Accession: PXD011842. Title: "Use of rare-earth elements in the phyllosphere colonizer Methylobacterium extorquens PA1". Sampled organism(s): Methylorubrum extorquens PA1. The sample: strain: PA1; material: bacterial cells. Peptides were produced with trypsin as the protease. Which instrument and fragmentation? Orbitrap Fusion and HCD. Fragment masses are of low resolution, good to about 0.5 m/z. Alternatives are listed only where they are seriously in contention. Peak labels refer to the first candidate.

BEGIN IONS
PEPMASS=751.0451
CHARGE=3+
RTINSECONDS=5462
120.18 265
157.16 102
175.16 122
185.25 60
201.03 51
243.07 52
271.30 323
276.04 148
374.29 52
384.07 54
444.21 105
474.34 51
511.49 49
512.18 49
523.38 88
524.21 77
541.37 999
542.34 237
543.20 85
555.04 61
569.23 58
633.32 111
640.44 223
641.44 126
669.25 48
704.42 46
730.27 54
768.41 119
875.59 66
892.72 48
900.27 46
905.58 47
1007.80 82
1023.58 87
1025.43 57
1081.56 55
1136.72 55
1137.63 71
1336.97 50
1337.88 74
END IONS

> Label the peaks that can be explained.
{"541.37": "y5", "271.30": "y5^2", "120.18": "imm F", "542.34": "y5 13C", "640.44": "y6", "175.16": "y1", "768.41": "y7", "633.32": "b12^2", "444.21": "y4", "157.16": "y1-H2O or a2", "523.38": "y5-H2O", "1023.58": "b10", "185.25": "b2", "1136.72": "b11", "512.18": "b10^2", "892.72": "b9"}

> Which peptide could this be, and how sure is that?
ALLDAAHEAMLEAFQVPPGDR
Certainty: 0.99